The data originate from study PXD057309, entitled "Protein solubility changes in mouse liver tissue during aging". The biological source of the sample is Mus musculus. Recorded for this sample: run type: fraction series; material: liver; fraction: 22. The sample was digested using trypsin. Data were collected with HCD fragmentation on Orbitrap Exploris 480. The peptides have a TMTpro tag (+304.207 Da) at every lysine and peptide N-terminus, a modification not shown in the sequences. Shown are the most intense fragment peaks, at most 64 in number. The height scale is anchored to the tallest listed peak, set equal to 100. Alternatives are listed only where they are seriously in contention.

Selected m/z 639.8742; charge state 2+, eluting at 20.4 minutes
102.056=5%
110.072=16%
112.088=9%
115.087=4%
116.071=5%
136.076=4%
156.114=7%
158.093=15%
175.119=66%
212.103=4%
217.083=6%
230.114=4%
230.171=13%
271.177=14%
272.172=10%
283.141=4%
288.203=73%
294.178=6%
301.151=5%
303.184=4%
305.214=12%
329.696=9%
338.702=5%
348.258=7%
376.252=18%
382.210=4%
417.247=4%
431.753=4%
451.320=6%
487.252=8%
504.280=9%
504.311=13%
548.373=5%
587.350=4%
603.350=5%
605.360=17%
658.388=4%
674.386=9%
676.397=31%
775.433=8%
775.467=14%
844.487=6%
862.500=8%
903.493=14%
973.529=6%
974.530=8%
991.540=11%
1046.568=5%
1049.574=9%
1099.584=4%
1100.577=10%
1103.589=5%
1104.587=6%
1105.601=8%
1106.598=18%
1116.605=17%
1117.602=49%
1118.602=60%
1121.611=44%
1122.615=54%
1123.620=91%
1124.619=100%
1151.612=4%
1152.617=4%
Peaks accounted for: 175.119 y(1)+ +R | 288.203 y(2)+ +L | 417.247 y(3)+ +E | 504.280 y(4)+ +S | 603.350 y(5)+ +V | 674.386 y(6)+ +A | 775.433 y(7)+ +T | 903.493 y(8)+ +Q | 376.252 b(1)+ +A | 504.311 b(2)+ +Q | 605.360 b(3)+ +T | 676.397 b(4)+ +A | 775.467 b(5)+ +V | 862.500 b(6)+ +S | 991.540 b(7)+ +E | 158.093 y(1)-NH3+ | 271.177 y(2)-NH3+ | 487.252 y(4)-NH3+ | 587.350 b(3)-H2O+ | 658.388 b(4)-H2O+ | 844.487 b(6)-H2O+ | 973.529 b(7)-H2O+ | 348.258 a(1)+ | 283.141 internal-QTA-H2O | 301.151 internal-QTA | 102.056 Imm-E | 112.088 Imm-R-NH3 | 305.214 whole tag
Match: AQTAVSELR (prob. 99%)
PTMs: only the fixed ones
Formula: C48[13C]7H96N14[15N]2O18
Precursor error: +5.8 ppm
Explained intensity: 39%
Bond coverage: 8 of 8
From protein: Hsp90 co-chaperone Cdc37-like 1 (Cdc37l1, Q9CZP7)
Position in protein: 96-104
Order not shown by the fragments: none